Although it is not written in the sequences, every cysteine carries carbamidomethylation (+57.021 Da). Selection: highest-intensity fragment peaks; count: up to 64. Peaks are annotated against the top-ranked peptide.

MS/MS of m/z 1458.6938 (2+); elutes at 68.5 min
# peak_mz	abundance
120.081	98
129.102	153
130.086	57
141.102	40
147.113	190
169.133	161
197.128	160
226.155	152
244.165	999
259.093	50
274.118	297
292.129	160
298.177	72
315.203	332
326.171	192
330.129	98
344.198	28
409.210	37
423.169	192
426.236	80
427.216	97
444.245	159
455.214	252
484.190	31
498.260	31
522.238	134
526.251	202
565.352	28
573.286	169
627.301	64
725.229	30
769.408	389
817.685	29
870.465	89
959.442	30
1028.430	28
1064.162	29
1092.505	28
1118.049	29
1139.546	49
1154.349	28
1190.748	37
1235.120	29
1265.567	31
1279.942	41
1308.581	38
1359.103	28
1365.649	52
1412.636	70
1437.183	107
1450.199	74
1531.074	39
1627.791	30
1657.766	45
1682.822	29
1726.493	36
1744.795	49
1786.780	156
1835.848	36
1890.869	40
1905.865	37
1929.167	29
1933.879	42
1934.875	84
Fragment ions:
- y1 +K, 147.11
- y2 +P, 244.17
- y3 +A, 315.20
- y4 +E, 444.25
- y5 +E, 573.29
- y7 +PV, 769.41
- y8 +T, 870.47
- b2 +[+43.0058]-TF, 292.13
- b3 +M, 423.17
- b4 +V, 522.24
- b15, 1786.78
- y1-H2O, 129.10
- y1-NH3, 130.09
- y2-H2O, 226.16
- y3-NH3, 298.18
- y4-H2O, 426.24
- y4-NH3, 427.22
- b2-H2O, 274.12
- int(PV-CO), 169.13
- int(PV), 197.13
- int(EE), 259.09
- int(PVE), 326.17
- int(EEA), 330.13
- int(PVEE), 455.21
- int(PVEEA), 526.25
- imm(F), 120.08
Matches:
* [+43.0058]-TFMVGSYGPRPEEYEFLTPVEEAPK (very strong)
Elemental formula: C133H194N30O42S; Explained intensity: 77%; Cleavages seen: 11 of 24; From protein: Rho GDP-dissociation inhibitor 2 (ARHGDIB, P52566); Residues: 140-164; Taxon: Homo sapiens; Residues the ladder does not order: T1-F2, G5-E15, F16-L17, P19-V20

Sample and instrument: The biological material was derived from Homo sapiens. Experimental condition: clinical group: histologically normal; time: adult; material: monocytes; extract: basic reversed-phase peptide fractionation; method: basic reversed-phase fractionation, LTQ Orbitrap Elite; fraction: 13. Frag. method: HCD.